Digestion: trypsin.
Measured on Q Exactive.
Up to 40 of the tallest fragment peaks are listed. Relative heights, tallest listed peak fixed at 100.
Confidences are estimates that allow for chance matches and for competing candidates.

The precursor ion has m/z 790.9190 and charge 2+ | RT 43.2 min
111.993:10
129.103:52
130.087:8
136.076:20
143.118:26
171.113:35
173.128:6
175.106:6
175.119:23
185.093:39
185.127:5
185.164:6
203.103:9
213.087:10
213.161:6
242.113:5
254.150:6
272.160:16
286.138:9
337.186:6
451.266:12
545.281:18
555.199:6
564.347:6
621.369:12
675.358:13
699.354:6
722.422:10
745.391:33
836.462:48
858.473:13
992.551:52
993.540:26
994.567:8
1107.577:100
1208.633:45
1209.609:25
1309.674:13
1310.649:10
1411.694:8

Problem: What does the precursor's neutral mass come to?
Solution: 1579.823 Da, from (m/z − 1.00728) × 2.

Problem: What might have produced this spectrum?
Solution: VATTTDGVNTGLLYR (99%)

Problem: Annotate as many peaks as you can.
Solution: Imm-Y 136.076, a2 143.118, b2 171.113, int. TT-CO 175.106, y1 175.119, int. TT-H2O 185.093, int. TT 203.103, b3-H2O 254.150, b3 272.160, y3 451.266, y10-H2O²⁺ 545.281, y4 564.347, y5 621.369, y6 722.422, y7 836.462, y9 992.551, y10 1107.577, y11 1208.633, y12 1309.674

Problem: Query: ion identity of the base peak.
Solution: It is y10 at m/z 1107.577: the last 10 residues (DGVNTGLLYR), charge 1+.

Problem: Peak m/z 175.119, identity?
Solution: Peak at m/z 175.119, assigned y1: the last residue (R), charge 1+.

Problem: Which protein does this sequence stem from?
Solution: Peptidase S9 prolyl oligopeptidase active sitedomain-containing protein (TPE_2272, S6A4T1, Treponema pedis), residues 196 to 210.

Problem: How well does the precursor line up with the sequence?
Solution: The calculated m/z comes out at 790.9176, for an error of +1.8 ppm.